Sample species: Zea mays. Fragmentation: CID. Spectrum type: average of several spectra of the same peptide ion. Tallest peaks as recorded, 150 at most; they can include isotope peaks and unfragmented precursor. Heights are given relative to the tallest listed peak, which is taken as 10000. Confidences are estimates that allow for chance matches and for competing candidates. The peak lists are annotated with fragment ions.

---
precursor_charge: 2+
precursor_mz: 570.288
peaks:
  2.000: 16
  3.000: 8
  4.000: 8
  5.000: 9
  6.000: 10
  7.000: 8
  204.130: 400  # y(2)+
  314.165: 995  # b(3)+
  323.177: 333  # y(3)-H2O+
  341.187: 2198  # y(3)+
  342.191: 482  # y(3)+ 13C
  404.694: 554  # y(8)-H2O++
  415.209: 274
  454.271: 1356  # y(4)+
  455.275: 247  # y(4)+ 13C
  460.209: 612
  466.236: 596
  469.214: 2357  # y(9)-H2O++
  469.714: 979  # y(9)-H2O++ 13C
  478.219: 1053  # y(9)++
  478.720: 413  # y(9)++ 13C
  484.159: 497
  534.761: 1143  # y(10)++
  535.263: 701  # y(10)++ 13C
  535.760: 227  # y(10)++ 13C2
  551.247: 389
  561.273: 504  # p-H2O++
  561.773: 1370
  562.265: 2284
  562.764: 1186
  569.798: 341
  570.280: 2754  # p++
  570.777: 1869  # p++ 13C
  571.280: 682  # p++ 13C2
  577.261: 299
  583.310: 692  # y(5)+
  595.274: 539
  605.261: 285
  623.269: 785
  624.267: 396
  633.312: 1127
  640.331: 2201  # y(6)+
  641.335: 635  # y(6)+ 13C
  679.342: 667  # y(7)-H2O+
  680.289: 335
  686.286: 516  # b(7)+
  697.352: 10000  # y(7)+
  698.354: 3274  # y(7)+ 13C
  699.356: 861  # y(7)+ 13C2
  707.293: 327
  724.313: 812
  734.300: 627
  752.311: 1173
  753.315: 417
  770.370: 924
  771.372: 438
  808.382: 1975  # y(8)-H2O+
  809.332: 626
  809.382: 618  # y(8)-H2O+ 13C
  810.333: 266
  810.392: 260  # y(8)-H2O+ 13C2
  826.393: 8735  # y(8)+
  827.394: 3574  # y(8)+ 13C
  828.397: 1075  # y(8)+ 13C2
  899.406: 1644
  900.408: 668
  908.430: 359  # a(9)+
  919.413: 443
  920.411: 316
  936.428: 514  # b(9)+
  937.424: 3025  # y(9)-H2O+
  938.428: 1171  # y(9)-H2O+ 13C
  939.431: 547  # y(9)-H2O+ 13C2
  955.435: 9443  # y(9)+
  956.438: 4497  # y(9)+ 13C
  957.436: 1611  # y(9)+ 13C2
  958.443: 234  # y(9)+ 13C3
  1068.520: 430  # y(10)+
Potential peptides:
1) ALEEGGELHGK (99%)
Elemental formula: C48H78N14O18; Calculated monoisotopic mass: 1138.5619 Da